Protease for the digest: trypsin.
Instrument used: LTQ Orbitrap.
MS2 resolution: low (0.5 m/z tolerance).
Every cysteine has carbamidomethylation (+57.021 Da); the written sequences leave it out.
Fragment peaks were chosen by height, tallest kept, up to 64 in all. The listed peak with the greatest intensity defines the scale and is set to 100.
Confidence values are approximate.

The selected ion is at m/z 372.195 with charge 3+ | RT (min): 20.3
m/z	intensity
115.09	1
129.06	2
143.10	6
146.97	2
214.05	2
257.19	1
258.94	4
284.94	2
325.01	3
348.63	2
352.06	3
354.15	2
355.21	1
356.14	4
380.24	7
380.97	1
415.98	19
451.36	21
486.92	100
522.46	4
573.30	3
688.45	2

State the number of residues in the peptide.
Residue count: 13.

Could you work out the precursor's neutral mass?
1113.563 Da, the result of (m/z minus 1.00728) times 3.

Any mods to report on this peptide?
None.

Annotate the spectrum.
y6: 573.30
y8^2+ +AD: 380.24
y9^2+ +A: 415.98
y10^2+ +A: 451.36
y11^2+ +A: 486.92
y11^3+: 325.01
y12^2+ +A: 522.46
b2 +AA: 143.10
b5 +AAA: 356.14

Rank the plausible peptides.
AAAAAADGAGGRR (99%)

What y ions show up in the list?
y6, y8, y9, y10, y11 and y12.